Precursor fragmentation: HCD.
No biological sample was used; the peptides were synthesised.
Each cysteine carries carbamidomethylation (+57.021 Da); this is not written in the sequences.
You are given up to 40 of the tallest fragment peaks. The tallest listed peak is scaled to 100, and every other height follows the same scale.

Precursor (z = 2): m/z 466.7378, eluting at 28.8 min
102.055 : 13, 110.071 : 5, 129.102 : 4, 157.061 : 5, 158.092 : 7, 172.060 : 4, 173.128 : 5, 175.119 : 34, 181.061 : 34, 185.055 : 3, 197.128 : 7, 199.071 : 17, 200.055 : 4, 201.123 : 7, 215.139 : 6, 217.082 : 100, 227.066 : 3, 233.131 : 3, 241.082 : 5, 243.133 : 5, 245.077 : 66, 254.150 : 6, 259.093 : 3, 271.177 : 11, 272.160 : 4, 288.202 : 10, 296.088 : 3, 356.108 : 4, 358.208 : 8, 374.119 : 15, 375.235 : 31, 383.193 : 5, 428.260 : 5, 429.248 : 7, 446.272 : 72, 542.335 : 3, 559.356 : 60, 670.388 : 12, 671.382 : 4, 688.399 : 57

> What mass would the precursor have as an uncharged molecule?
931.461 Da [(m/z − 1.00728) × 2].

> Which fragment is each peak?
* 175.12 = y1 +R
* 288.20 = y2 +L
* 375.24 = y3 +S
* 446.27 = y4 +A
* 559.36 = y5 +L
* 688.40 = y6 +E
* 245.08 = b2 +DE
* 374.12 = b3 +E
* 158.09 = y1-17
* 271.18 = y2-17
* 358.21 = y3-17
* 428.26 = y4-18
* 429.25 = y4-17
* 670.39 = y6-18
* 227.07 = b2-18
* 356.11 = b3-18
* 217.08 = a2
* 173.13 = int(SL-28)
* 201.12 = int(SL)
* 215.14 = int(EL-28)
* 241.08 = int(EE-18)
* 243.13 = int(EL)
* 254.15 = int(LAS-18)
* 259.09 = int(EE)
* 272.16 = int(LAS)
* 102.06 = imm. E

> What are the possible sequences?
DEELASLR [99%]

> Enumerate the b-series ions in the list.
b2 and b3.

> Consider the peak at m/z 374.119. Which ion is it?
At m/z 374.119 the ion is b3, which denotes the first 3 residues (DEE), charge 1+.

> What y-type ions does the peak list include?
y1, y2, y3, y4, y5 and y6.

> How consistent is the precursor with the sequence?
Theory gives m/z 466.7378; the error is then 0.0 ppm.